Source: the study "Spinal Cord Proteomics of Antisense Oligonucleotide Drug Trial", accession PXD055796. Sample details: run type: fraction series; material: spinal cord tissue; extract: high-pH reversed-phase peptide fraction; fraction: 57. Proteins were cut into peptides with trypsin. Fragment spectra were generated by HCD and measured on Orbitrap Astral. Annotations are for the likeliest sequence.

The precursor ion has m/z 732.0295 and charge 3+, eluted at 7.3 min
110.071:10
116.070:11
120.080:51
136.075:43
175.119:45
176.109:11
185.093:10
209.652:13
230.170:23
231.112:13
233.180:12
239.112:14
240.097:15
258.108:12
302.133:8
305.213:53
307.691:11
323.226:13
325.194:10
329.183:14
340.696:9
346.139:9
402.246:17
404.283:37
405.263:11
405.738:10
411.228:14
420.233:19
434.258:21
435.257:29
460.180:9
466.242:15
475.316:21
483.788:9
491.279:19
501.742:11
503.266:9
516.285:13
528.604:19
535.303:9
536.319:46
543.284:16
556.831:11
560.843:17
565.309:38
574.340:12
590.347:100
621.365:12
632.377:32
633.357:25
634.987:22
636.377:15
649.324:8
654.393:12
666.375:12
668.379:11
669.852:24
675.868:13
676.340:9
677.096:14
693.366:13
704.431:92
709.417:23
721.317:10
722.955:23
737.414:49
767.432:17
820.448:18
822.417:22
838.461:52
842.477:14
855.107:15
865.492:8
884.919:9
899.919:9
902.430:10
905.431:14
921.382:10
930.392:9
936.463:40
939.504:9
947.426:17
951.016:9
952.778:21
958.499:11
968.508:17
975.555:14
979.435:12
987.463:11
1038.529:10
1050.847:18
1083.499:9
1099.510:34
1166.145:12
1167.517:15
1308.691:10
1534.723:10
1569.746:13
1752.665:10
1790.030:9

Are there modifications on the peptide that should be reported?
Yes. Modification(s): a TMTpro tag on the N-terminus.

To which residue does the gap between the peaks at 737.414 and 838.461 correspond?
Taking the difference yields 101.047, in agreement with threonine (T), residue mass 101.048.

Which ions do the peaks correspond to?
m/z 175.119: y1 +R
m/z 402.246: y4 +GAV
m/z 565.309: y5 +Y
m/z 693.366: y6 +Q
m/z 822.417: y7 +E
m/z 1099.510: y9 +YN
m/z 404.283: b1 +(+304.21)-V
m/z 475.316: b2 +A
m/z 590.347: b3 +D
m/z 737.414: b4 +F
m/z 838.461: b5 +T
m/z 676.340: y6-NH3
m/z 820.448: b5-H2O
m/z 709.417: a4
m/z 120.080: imm F
m/z 136.075: imm Y
m/z 305.213: tag ion

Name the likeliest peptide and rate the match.
(+304.21)-VADFTEQYNEQYGAVR [confident]

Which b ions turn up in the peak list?
b1, b2, b3, b4 and b5.

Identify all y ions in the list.
y1, y4, y5, y6, y7 and y9.

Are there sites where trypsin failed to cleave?
None were missed.

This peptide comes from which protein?
RNA-binding protein 4B (RBM4B, Q9BQ04), residues 183 to 198.